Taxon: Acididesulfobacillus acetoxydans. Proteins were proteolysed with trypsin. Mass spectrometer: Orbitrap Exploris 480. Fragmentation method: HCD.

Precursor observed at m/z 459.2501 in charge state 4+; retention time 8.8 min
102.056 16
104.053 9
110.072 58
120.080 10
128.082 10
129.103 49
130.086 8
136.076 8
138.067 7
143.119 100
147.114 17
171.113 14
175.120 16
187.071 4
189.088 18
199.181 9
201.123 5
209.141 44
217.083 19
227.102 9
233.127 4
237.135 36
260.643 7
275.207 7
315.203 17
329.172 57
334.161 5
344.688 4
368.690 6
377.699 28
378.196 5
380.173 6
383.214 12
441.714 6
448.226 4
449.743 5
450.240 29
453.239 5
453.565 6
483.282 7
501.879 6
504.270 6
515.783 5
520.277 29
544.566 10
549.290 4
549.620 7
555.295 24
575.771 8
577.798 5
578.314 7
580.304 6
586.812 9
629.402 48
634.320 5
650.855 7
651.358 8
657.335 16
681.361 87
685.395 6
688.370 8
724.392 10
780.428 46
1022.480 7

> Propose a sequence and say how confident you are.
GISEFKAATNGEPEKKK
Probability: 99%

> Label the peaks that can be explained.
ion	m/z
imm E	102.056
imm F	120.080
y1-H2O	129.103
y1-NH3	130.086
a2	143.119
y1	147.114
b2	171.113
y2	275.207
y5(2+)	315.203
b9(2+)	453.239
y9(2+)	515.783
y15(3+)	555.295
y11-NH3(2+)	578.314
y11(2+)	586.812
y5	629.402
y12(2+)	650.855
y12(2+) iso1	651.358
y13(2+)	724.392

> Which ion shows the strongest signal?
m/z 143.119: a2, the first 2 residues (GI), charge 1+, minus CO.

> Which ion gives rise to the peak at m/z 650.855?
m/z 650.855, ion y12(2+), the last 12 residues (KAATNGEPEKKK), charge 2+.